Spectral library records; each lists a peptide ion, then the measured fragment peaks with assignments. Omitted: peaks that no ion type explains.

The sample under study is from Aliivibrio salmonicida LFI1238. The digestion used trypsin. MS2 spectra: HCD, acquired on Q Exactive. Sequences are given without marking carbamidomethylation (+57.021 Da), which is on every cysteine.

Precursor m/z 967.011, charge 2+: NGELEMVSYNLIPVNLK
136.076;0.05[Y immonium]  147.113;0.05[y1]  155.045;0.03[b2-17]
169.134;0.05[internal PV-28]  172.072;0.16[b2]  187.072;0.03[internal GE]
197.129;0.08[internal PV]  200.140;0.05[internal NL-28]  215.139;0.03[internal EL-28]
228.134;0.04[internal NL]  243.134;0.10[internal EL]  260.197;0.04[y2]
283.103;0.03[b3-18]  284.088;0.07[b3-17]  300.155;0.04[internal GEL]
301.114;0.30[b3]  311.171;0.24[internal PVN]  357.214;0.06[y3-17]
365.146;0.06[internal SYN]  374.174;0.05[internal LEM]  374.240;0.16[y3]
397.171;0.03[b4-17]  414.198;0.06[b4]  424.256;0.12[internal IPVN]
478.230;0.07[internal SYNL]  525.230;0.03[b5-18]  526.216;0.04[b5-17]
543.241;0.06[b5]  553.333;0.05[y5-17]  570.361;1.00[y5]
657.255;0.03[b6-17]  674.280;0.03[b6]  683.444;0.09[y6]
773.348;0.02[b7]  796.531;0.03[y7]  910.573;0.04[y8]
1073.637;0.04[y9]  1160.671;0.12[y10]  1390.779;0.04[y12]
How sure: firm, 99%

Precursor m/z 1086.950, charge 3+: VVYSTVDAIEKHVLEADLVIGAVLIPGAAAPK
226.118;0.08[internal PGA]  226.155;0.04[y2-18]  228.134;0.07[internal GAV]
244.165;0.17[y2]  297.156;0.13[internal PGAA]  300.155;0.05[internal DAI]
315.202;0.08[y3]  341.218;0.16[internal VIGA]  362.207;0.11[b3]
368.193;0.33[internal PGAAA]  386.239;0.05[y4]  429.198;0.04[internal DAIE]
532.276;0.12[b5-18]  550.287;0.04[b5]  611.351;1.00[y7]
631.345;0.06[b6-18]  721.387;0.06[b13^2+]  724.435;0.23[y8]
764.382;0.05[b7]  835.418;0.05[b8]  837.518;0.23[y9]
842.449;0.06[b15^2+]  877.969;0.04[b16^2+]  935.483;0.37[b17^2+]
936.587;0.17[y10]  992.025;0.12[b18^2+]  1007.626;0.12[y11]
1041.559;0.06[b19^2+]  1042.060;0.10[b19^2+ 13C]  1064.646;0.48[y12]
1177.730;0.29[y13]  1276.801;0.08[y14]  1324.694;0.05[b12-18]
1441.768;0.04[b13]
How sure: firm, 99%